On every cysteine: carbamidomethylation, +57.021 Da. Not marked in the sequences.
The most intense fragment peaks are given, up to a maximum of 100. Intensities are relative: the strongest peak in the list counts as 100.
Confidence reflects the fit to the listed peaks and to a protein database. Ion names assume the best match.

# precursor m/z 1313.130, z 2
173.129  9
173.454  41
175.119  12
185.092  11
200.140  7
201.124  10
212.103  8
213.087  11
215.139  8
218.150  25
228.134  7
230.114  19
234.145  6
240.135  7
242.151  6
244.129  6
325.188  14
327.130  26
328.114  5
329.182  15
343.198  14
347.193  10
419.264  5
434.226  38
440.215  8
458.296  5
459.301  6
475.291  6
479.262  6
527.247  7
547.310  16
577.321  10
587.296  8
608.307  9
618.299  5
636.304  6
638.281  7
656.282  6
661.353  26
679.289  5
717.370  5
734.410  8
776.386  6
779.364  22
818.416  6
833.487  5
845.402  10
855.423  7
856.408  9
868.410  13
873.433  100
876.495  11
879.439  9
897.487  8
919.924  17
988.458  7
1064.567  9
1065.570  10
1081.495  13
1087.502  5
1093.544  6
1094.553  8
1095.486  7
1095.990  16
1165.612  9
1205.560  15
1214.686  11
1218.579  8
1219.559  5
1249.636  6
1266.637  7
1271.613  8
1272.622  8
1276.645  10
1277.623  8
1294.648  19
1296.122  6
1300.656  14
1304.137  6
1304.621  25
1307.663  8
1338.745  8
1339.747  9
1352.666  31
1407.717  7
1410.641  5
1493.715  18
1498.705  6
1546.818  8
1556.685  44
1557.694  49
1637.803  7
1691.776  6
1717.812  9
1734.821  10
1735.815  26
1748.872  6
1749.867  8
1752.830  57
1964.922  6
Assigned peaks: 218.150 (y2 +AK), 347.193 (y3 +E), 434.226 (y4 +S), 547.310 (y5 +L), 661.353 (y6 +N), 776.386 (y7 +D), 873.433 (y8 +P), 988.458 (y9 +D), 1717.812 (y15), 230.114 (b2 +QT), 343.198 (b3 +L), 1407.717 (b12), 1637.803 (b14 +TE), 1752.830 (b15 +D), 1964.922 (b17 +PD), 200.140 (y2-H2O), 201.124 (y2-NH3), 329.182 (y3-H2O), 855.423 (y8-H2O), 856.408 (y8-NH3), 212.103 (b2-H2O), 213.087 (b2-NH3), 325.188 (b3-H2O), 1734.821 (b15-H2O), 1735.815 (b15-NH3), 868.410 (b15-NH3 2+), 1304.137 (parent-H2O 2+), 1304.621 (parent-NH3 2+), 215.139 (int TL), 228.134 (int NL), 327.130 (int PDN), 328.114 (int DPD), 440.215 (int PDNL), 527.247 (int PDNLS)
Top hit: QTLFTTTDRTELTEDPDNLSEAK
Match probability: 0.99
Chemical formula: C110H177N29O45
Theoretical neutral mass: 2624.2453 Da
Intensity explained: 45%
Source protein: Peptidase S8/S53 domain-containing protein (HMPREF0397_0469, D5RB84)
Protein positions: 452-474
Observed mass: 2624.245 Da

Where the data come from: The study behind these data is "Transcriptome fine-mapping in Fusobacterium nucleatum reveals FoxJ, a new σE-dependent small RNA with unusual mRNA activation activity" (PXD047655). The biological source of the sample is Fusobacterium nucleatum subsp. nucleatum ATCC 23726. Sample details: strain: ATCC 23726; material: cells; genome: NZ_CP028109.1. Proteolysis was carried out with trypsin. Fragment spectra were generated by HCD and measured on Orbitrap Fusion.